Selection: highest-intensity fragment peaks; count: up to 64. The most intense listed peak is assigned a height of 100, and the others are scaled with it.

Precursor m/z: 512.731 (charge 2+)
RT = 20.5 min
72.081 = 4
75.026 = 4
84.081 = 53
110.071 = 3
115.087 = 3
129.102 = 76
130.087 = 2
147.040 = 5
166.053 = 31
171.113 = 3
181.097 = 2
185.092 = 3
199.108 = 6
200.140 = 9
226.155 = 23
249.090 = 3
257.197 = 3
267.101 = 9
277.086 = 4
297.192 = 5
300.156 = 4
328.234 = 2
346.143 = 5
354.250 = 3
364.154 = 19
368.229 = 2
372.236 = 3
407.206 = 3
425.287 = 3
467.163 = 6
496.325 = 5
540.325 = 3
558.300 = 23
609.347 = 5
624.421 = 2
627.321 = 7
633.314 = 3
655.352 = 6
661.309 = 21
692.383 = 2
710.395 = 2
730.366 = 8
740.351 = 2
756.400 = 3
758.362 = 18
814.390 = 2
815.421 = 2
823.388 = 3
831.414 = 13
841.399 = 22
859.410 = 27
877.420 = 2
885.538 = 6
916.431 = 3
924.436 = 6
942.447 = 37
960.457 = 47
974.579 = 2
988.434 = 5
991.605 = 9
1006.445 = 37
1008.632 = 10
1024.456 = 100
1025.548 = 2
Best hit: RSKADCPTM(+15.99) [0.99]
Formula: C39H69N13O15S2
Monoisotopic mass: 1023.4478 Da
Explained intensity: 49%
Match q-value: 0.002
Protein: Protein Red (IK, Q13123)
Residues: 258-266
Taxon: Homo sapiens
Observed mass: 1023.447 Da
Labelled peaks:
ion	m/z
immonium K-NH3	84.081
y1	166.053
y2-H2O	249.090
y2	267.101
y3-CH4SO	300.156
y3-H2O	346.143
y3	364.154
b3	372.236
y4	467.163
b5	558.300
a6	633.314
b6	661.309
a7	730.366
b7-H2O	740.351
b7	758.362
a8	831.414
b8-H2O	841.399
b8	859.410
p	1024.456

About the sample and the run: The study covers Homo sapiens and Human immunodeficiency virus 1. The sample: strain: CD4.221-C*12:02; material: B lymphoblastoid cells; treatment: HIV-1 NL4-3 PolV472A infection; genotype: virus Pol V472A mutant; time: 3 days post infection; extract: HLA class I peptides (W6/32 immunoprecipitation); fraction: even fraction pool. Take into account that no protease digestion was applied to these peptides. The mass spectrometer was Q Exactive HF.